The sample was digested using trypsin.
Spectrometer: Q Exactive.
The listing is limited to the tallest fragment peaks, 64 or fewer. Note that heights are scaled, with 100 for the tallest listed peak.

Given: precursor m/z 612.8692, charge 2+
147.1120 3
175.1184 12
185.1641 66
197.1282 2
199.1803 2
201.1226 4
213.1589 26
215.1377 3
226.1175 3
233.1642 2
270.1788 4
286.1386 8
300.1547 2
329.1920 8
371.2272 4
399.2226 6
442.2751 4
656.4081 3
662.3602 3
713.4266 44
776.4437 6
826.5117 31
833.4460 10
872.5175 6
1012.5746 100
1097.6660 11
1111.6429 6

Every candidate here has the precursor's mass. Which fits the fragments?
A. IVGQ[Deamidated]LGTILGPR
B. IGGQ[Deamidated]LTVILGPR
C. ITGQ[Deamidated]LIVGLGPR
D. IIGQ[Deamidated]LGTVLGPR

Answer: A (IVGQ[Deamidated]LGTILGPR). Matched b and y ion counts: 11 for A, 4 for B, 5 for C and 4 for D.

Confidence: near certain
Peaks accounted for: y1 (175.1184) | a2 (185.1641) | int(TI-H2O) (197.1282) | b2 (213.1589) | int(TI) (215.1377) | b3 (270.1788) | int(VGQ[Deamidated]) (286.1386) | int(GQ[Deamidated]L) (300.1547) | y3 (329.1920) | a4 (371.2272) | b4 (399.2226) | y4 (442.2751) | y6 (656.4081) | y7 (713.4266) | y8 (826.5117) | y10 (1012.5746) | y11 (1111.6429)